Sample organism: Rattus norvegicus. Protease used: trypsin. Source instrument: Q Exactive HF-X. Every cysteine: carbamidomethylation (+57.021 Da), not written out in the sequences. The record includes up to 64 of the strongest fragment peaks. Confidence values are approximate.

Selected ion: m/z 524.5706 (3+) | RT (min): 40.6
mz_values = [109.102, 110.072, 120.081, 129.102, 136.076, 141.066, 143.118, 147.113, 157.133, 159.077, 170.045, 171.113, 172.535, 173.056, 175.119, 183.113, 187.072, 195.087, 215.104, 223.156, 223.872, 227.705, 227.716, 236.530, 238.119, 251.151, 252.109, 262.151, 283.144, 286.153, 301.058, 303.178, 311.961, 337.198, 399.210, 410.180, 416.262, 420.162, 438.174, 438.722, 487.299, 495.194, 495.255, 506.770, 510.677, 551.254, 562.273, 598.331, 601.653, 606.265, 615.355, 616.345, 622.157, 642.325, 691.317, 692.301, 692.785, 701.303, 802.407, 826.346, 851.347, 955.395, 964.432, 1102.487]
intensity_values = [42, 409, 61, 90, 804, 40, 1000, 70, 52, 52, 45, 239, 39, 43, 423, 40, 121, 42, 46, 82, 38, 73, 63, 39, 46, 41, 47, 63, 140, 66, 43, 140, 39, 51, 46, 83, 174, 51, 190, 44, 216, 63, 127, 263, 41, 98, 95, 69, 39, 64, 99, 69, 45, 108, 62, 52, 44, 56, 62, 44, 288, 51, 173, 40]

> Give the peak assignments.
imm(H) at 110.072, imm(Y) at 136.076, a2 at 143.118, b2 at 171.113, int DG at 173.056, y1 at 175.119, int VD at 215.104, int HI-CO at 223.156, int HI at 251.151, y3 at 399.210, int DGQH at 438.174, y8^2 at 551.254, y4 at 562.273, y5 at 691.317, y11-H2O^2 at 692.301, y11-NH3^2 at 692.785, y11^2 at 701.303, y6 at 851.347, y7 at 964.432

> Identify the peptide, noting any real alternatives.
AVDGQHICEYSHR (prob. 0.99)

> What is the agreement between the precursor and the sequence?
Theoretical m/z = 524.5722, thus error = -3.0 ppm.

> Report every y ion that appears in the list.
y1, y3, y4, y5, y6, y7, y8 and y11.

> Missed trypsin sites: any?
Zero.

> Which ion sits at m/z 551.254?
The ion y8^2 gives the peak at m/z 551.254; it corresponds to the last 8 residues (HICEYSHR), charge 2+.